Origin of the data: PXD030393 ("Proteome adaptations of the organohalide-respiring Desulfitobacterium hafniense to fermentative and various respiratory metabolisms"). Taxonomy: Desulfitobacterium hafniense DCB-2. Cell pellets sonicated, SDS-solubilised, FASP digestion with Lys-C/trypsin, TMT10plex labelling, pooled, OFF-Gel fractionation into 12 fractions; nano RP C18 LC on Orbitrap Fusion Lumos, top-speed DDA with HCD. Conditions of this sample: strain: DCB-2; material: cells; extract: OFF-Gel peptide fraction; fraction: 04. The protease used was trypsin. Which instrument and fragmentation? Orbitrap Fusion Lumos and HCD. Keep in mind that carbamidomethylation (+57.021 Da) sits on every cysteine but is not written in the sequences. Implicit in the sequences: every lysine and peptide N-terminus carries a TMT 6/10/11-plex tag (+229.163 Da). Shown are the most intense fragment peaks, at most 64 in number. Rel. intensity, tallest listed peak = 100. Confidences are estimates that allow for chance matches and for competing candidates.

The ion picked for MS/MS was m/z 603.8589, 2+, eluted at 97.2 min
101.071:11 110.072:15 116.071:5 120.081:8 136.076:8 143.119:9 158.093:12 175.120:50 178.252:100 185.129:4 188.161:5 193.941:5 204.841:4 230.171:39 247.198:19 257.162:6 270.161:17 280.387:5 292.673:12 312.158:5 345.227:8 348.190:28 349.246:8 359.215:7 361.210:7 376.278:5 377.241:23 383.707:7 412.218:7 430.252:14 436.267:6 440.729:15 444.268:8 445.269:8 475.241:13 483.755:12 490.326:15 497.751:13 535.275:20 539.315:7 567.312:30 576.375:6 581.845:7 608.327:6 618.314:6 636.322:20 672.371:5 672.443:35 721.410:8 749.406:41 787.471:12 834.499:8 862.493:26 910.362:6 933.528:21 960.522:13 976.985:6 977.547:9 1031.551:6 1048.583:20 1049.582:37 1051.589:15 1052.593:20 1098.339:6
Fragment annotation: y1 +R at 175.120, y3 +AV at 345.227, y6 +TLL at 672.443, y7 +D at 787.471, b2 +W[+3.9949]D at 535.275, b3 +T at 636.322, b4 +L at 749.406, b5 +L at 862.493, b6 +A at 933.528, y1-NH3 at 158.093, y2-NH3 at 257.162, b3-H2O at 618.314, a3 at 608.327, a4 at 721.410, a5 at 834.499, cleaved tag at 230.171
Assignment: W[+3.9949]DTLLAVR
Match probability: 90%
Mods: oxidation to kynurenine on W1 | Formula: C52[13C]4H92N13[15N]O15 | Calculated monoisotopic mass: 1205.6971 Da | Error: +5.1 ppm | Matched intensity: 34% | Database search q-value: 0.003 | Taxon: Desulfitobacterium hafniense | Measured neutral mass: 1205.703 Da | Order not fixed by the main ion series: none